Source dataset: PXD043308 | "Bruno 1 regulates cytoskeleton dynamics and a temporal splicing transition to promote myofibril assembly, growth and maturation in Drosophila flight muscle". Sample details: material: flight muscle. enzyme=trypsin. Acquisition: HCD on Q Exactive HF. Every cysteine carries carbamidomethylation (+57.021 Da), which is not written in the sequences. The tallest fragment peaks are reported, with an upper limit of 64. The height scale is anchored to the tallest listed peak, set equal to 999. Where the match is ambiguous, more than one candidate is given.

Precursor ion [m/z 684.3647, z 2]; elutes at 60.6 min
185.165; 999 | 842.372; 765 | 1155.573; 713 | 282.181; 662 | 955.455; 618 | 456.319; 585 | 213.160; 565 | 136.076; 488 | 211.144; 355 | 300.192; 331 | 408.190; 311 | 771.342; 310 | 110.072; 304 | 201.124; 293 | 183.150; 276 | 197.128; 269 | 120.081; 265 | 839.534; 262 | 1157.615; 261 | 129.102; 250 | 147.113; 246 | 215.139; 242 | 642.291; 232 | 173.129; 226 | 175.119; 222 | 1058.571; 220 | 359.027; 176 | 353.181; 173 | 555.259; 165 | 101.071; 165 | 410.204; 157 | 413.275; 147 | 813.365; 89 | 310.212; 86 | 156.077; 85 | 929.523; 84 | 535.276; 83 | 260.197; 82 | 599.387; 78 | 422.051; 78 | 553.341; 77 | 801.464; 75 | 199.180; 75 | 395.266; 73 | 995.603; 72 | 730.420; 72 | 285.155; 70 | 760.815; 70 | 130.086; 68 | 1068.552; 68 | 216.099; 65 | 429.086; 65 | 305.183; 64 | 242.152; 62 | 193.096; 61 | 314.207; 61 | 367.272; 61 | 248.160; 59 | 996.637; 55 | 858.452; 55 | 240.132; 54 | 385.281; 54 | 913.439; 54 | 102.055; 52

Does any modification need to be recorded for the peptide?
No modification to report.

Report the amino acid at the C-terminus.
Lysine, i.e. K.

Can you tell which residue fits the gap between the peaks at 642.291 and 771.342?
It works out to 129.051, which fits glutamate (E) (residue mass 129.043).

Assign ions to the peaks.
147.113 y1 +K, 248.160 y2 +T, 408.190 y3 +C, 555.259 y4 +F, 642.291 y5 +S, 771.342 y6 +E, 842.372 y7 +A, 955.455 y8 +I, 1155.573 y10 +SI, 213.160 b2 +IV, 300.192 b3 +S, 413.275 b4 +I, 129.102 y1-H2O, 130.086 y1-NH3, 282.181 b3-H2O, 395.266 b4-H2O, 185.165 a2, 385.281 a4, 173.129 SI-CO internal, 201.124 SI internal, 314.207 SII internal, 102.055 immonium E, 120.081 immonium F

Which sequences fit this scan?
  IVSIIAESFCTK [confident]

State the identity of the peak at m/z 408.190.
m/z 408.190 = y3; the last 3 residues (CTK), charge 1+.

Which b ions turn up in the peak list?
b2, b3 and b4.

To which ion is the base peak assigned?
The identity of the m/z 185.165 peak is a2: the first 2 residues (IV), charge 1+, minus CO.